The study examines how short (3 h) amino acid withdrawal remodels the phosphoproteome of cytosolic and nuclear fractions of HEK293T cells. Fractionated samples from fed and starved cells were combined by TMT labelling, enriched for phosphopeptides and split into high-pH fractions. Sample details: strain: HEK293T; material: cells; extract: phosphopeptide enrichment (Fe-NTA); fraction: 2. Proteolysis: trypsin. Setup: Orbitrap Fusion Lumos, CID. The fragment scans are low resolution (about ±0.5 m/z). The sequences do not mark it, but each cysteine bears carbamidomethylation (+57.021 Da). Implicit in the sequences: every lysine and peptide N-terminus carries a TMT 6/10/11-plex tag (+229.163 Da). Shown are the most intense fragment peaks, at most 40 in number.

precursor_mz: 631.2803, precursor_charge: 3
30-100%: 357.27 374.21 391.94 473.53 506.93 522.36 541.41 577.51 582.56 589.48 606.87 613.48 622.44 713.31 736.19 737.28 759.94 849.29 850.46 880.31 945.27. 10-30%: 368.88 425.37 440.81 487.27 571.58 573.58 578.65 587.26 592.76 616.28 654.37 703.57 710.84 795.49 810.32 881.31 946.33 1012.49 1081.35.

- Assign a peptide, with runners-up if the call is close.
  DEDM(+15.99)LYS(+79.97)PELAQR
Chance of being right: 0.99
Other possibilities: -

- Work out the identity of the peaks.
  y6++: 357.27
y3: 374.21
y7++: 440.81
y4: 487.27
b6++: 506.93
y8++: 522.36
b7-H3PO4++: 541.41
y5: 616.28
b9-H3PO4++: 654.37
b9++: 703.57
b10-H3PO4++: 710.84
y6: 713.31
b4: 736.19
b4 isotope: 737.28
b10++: 759.94
b11++: 795.49
b12-H3PO4++: 810.32
b5: 849.29
b5 isotope: 850.46
y7: 880.31
y7 isotope: 881.31
b6: 1012.49
b7-H3PO4: 1081.35

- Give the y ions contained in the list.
  y3, y4, y5, y6, y7 and y8.

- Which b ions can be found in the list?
  b4, b5, b6, b9, b10 and b11.

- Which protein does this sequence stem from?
  WW domain-binding protein 11 (WBP11, Q9Y2W2), residues 231 to 243.